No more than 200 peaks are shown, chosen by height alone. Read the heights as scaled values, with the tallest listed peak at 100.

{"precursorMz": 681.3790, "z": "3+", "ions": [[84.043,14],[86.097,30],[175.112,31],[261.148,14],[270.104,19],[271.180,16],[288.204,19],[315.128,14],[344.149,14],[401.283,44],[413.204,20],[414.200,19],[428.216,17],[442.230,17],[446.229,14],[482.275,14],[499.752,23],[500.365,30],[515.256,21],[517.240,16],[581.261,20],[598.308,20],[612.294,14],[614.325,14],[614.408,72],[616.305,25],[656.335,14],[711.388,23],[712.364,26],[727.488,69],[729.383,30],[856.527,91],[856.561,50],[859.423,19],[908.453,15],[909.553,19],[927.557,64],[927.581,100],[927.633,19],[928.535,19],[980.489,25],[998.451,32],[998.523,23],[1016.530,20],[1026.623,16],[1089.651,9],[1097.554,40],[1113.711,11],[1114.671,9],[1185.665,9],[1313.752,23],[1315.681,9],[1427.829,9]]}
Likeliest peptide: TTAENVLEASVAEINVLIR
Assignment confidence: 99%
Mods: none
Mass error: +4.7 ppm
Intensity explained: 50%
Cleavages seen: 10 of 18
From protein: Zinc finger and BTB domain-containing protein 12 (ZBTB12, Q9Y330)
Order not shown by the fragments: T1-V6, E8-S10, I18-R19
Annotated peaks: 86.097 = immonium L/I, 175.112 = a2, 271.180 = y2-NH3, 288.204 = y2, 401.283 = y3, 414.200 = internal AENV, 428.216 = internal AEIN, 500.365 = y4, 614.408 = y5, 616.305 = b6, 712.364 = b7-NH3, 727.488 = y6, 729.383 = b7, 856.527 = y7, 909.553 = y8-H2O, 927.557 = y8, 1026.623 = y9, 1097.554 = b11-H2O, 1313.752 = y12

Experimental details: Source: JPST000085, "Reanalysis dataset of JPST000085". This sample is of Homo sapiens origin. Experimental condition: strain: 585A1 induced pluripotent stem cell line; material: cells. The protease here was trypsin. Instrument = TripleTOF 5600.